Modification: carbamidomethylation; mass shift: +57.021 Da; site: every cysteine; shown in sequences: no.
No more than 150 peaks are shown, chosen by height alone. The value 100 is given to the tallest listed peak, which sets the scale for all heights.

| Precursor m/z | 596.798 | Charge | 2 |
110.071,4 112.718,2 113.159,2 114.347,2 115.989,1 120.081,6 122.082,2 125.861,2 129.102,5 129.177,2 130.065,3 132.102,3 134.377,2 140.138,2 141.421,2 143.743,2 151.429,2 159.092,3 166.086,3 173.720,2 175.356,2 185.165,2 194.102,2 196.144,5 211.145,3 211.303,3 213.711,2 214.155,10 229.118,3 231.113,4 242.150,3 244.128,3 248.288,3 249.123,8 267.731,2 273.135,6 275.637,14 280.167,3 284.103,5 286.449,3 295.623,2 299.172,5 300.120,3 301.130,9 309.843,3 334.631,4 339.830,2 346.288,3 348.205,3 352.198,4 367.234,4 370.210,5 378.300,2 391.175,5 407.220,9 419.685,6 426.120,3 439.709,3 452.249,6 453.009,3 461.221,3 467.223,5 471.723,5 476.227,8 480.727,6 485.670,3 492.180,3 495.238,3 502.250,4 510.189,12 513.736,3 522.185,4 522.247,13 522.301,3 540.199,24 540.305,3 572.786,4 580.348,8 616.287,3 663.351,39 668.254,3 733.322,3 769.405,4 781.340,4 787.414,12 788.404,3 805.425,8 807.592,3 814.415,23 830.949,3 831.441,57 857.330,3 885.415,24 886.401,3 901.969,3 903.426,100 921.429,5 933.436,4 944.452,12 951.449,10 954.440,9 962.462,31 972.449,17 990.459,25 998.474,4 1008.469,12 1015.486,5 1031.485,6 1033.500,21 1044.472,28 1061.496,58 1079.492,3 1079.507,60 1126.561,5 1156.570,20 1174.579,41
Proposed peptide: QLGIGAIPDSAL plus a calcium ion in place of two protons (+37.947 Da), site not determined
Probability correct: 0.90
Source protein: Acetyl-CoA hydrolase (CELE_ZK1320.9, Q09657) | Protein's organism: Caenorhabditis elegans | Neutral mass: 1191.581 Da
Peak labels:
y1	132.10
y5	540.20
y8	781.34
y10	951.45
b2	242.15
b3	299.17
b9	903.43
b10	990.46
b11	1061.50
y5-H2O	522.19
y10-H2O	933.44
b5-NH3	452.25
b6-H2O	522.30
b9-H2O	885.42
b9-NH3	886.40
b10-H2O	972.45
b11-NH3	1044.47
a2	214.16
a10	962.46
a11	1033.50

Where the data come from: The material is from Caenorhabditis elegans. The sample: strain: syp-4::ha(ie29); gfp::cosa-1(meIs8); genotype: HA-tagged SYP-4, GFP-tagged COSA-1; material: meiotic nuclei from germline; time: young adult (48 hours after L1); medium: peptone-enriched nematode growth medium with E. coli OP50; treatment: bait: anti-HA antibody (SYP-4::HA); extract: anti-HA immunoprecipitation, in-gel digestion. Proteolysis: chymotrypsin.